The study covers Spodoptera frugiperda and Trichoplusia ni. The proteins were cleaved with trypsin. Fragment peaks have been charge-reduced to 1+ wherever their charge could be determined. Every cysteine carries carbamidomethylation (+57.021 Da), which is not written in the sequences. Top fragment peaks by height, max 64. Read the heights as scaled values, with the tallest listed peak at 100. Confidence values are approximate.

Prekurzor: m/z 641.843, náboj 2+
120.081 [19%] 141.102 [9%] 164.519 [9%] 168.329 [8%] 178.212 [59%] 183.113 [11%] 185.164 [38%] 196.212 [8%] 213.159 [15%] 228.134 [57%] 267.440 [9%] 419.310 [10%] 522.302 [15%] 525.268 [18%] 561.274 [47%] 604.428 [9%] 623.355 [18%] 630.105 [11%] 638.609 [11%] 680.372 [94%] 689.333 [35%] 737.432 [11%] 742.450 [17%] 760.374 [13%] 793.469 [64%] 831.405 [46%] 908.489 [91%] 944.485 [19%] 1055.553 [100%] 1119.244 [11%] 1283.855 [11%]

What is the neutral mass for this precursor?
1281.671 Da, the result of (m/z minus 1.00728) times 2.

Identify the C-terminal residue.
It is arginine (R).

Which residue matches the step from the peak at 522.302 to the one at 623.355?
For a gap of 101.053, the match is threonine (T), with residue mass 101.048.

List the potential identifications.
LNFDLGTLYAR (very strong)

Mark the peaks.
{"F immonium": 120.081, "b2": 228.134, "y4": 522.302, "y5": 623.355, "y6": 680.372, "y7": 793.469, "y8": 908.489, "y9": 1055.553}